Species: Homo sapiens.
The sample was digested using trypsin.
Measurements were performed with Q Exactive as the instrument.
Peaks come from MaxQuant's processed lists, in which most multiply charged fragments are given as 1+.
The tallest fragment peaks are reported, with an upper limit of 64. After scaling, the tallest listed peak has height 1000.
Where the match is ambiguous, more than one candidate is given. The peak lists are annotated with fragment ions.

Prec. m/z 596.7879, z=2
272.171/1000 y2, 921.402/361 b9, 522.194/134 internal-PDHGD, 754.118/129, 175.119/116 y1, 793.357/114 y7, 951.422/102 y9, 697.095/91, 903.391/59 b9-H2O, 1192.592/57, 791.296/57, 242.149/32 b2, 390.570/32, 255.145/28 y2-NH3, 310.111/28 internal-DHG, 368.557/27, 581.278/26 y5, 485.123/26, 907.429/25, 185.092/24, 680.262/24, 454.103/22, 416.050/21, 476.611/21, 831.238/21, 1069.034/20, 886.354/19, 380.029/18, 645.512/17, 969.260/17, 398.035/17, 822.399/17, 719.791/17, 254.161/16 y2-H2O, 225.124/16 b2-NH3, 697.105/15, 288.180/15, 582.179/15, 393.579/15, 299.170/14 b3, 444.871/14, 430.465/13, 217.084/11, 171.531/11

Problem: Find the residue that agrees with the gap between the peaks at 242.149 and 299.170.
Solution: For a gap of 57.021, the match is glycine (G), with residue mass 57.021.

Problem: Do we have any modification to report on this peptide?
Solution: No, there is none to report.

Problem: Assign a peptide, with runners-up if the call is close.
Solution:
#1 LQGTPDHGDPR (very strong)

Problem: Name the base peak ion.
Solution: Ion y2 is the peak at m/z 272.171: the last 2 residues (PR), charge 1+.

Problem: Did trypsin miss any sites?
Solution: No.

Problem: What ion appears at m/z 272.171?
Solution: The ion observed at m/z 272.171 is y2. It represents the last 2 residues (PR), charge 1+.